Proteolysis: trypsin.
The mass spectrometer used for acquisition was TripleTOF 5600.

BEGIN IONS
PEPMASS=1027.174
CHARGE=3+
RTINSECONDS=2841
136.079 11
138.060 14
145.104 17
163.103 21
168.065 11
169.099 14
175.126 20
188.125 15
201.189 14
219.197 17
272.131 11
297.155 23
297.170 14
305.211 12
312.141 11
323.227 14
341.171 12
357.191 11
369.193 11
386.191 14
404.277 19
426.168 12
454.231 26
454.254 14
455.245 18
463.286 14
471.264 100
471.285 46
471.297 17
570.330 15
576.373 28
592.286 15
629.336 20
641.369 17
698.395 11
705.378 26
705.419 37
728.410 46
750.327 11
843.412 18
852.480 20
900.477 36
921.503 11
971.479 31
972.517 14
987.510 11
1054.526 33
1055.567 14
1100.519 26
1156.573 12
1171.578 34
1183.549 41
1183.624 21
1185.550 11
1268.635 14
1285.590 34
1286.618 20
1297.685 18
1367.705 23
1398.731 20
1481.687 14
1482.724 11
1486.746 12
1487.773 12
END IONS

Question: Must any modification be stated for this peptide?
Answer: Yes, this peptide has an iTRAQ 8-plex tag on the N-terminus.

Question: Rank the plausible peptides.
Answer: {"[+304.2054]-GTLEFSDELANLSINAEAGDSAVPAQR": "almost certain, 99%"}

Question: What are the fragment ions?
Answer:
ion	m/z
y4	471.264
y5	570.330
y6	641.369
y7	728.410
y10	971.479
y11	1100.519
y12	1171.578
y13	1285.590
b2	463.286
b3	576.373
b4	705.419
b5	852.480
b7	1054.526
b10	1367.705
y3-NH3	357.191
b6-H2O	921.503
internal-PAQ	297.155
cleaved tag	305.211